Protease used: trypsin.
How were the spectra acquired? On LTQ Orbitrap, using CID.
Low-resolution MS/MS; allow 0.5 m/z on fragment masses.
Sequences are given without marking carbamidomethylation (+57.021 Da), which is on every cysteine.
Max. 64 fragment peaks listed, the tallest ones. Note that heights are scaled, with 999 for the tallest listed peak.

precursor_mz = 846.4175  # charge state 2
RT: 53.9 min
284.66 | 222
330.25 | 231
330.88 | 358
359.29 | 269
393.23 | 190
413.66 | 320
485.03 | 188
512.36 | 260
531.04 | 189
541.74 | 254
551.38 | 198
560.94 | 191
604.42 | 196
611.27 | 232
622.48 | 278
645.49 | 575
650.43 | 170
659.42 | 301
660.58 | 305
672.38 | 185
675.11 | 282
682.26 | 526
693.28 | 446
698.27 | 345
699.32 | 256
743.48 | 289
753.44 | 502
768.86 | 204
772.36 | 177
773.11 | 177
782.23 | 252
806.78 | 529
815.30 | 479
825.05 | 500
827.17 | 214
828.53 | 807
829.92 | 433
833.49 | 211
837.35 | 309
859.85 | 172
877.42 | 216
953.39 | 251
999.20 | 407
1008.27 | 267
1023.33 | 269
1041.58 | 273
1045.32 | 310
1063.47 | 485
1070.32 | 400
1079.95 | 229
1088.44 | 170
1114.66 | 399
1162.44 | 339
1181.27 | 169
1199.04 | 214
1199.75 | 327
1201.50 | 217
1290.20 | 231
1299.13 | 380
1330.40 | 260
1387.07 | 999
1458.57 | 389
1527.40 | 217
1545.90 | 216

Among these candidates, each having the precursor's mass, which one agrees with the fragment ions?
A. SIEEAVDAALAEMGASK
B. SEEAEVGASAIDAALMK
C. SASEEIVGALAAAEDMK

Option A. For the b and y ions, the match counts are 15 for A, 3 for B and 4 for C.

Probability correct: 99%
Fragment matches: y14^2 = 682.26, y11 = 1063.47, b8 = 815.30, y7 = 693.28, b10 = 999.20, b11 = 1070.32, b15 = 1458.57, y12 = 1162.44, b12 = 1199.75, parent-H2O^2 = 837.35, b5-H2O = 512.36, b13 = 1330.40, b6-H2O = 611.27, b3 = 330.25, y9 = 877.42